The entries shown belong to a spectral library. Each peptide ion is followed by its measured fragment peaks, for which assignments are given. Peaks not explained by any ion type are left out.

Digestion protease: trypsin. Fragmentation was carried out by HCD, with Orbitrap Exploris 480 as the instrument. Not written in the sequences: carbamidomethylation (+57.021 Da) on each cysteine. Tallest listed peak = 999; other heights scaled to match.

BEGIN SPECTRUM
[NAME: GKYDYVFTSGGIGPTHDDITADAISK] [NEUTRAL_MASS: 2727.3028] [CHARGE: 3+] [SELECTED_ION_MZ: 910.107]
Peak, m/e, INTENSITY, ion
1, 129.102, 999, y1-18
2, 186.123, 835, b2
3, 1001.991, 687, y20^2
4, 234.144, 531, y2
5, 726.345, 425, b6
6, 464.213, 416, b4
7, 1043.489, 350, b9-18
8, 1272.120, 343, y24^2
9, 1133.554, 330, y22^2+i
10, 928.449, 306, y19^2
11, 627.281, 290, b5
12, 720.848, 284, y14^2
13, 1051.517, 277, y21^2
14, 418.266, 274, y4
15, 1440.703, 269, y14
16, 349.185, 253, b3
17, 331.176, 237, b3-18
18, 873.409, 215, b7
19, 1190.573, 198, y23^2
20, 1133.057, 194, y22^2
21, 147.113, 181, y1
22, 834.414, 160, y17^2
23, 442.160, 159, internal-YDY
24, 1048.509, 156, y10
25, 698.350, 152, a6
26, 1185.561, 137, y11
27, 877.930, 129, y18^2
28, 136.076, 129, Imm-Y
29, 347.228, 102, y3
30, 1288.634, 99, b12
31, 216.134, 98, y2-18
32, 1383.668, 94, y13
33, 599.284, 93, a5
34, 705.373, 93, y7
35, 169.098, 92, b2-17
36, 933.487, 91, y9
37, 1175.540, 87, b11
38, 1345.648, 84, b13
39, 805.902, 82, y16^2
40, 533.295, 81, y5
41, 593.293, 74, y11^2
42, 818.462, 73, y8
43, 541.231, 71, internal-YDYV
44, 120.082, 66, Imm-F
END SPECTRUM
Reliability: confident

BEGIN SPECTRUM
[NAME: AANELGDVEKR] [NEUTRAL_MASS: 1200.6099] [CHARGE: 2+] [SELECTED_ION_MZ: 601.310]
Peak, m/e, INTENSITY, ion
1, 703.373, 999, y6
2, 816.457, 550, y7
3, 175.119, 392, y1
4, 143.081, 194, b2
5, 303.213, 189, y2
6, 386.166, 183, b4
7, 945.511, 181, y8
8, 257.124, 174, b3
9, 530.270, 158, y9^2
10, 115.086, 156, a2
11, 592.789, 139, precursor-17^2
12, 531.325, 135, y4
13, 1059.540, 98, y9
14, 646.348, 86, y5
15, 369.138, 84, b4-17
16, 357.175, 78, internal-NEL
17, 499.248, 66, b5
18, 428.216, 57, internal-ANEL
19, 102.054, 56, Imm-E
20, 565.797, 56, y10^2
21, 112.086, 53, Imm-R-17
22, 229.129, 49, a3
23, 239.115, 47, b3-18
24, 157.109, 45, y1-18
END SPECTRUM
Reliability: confident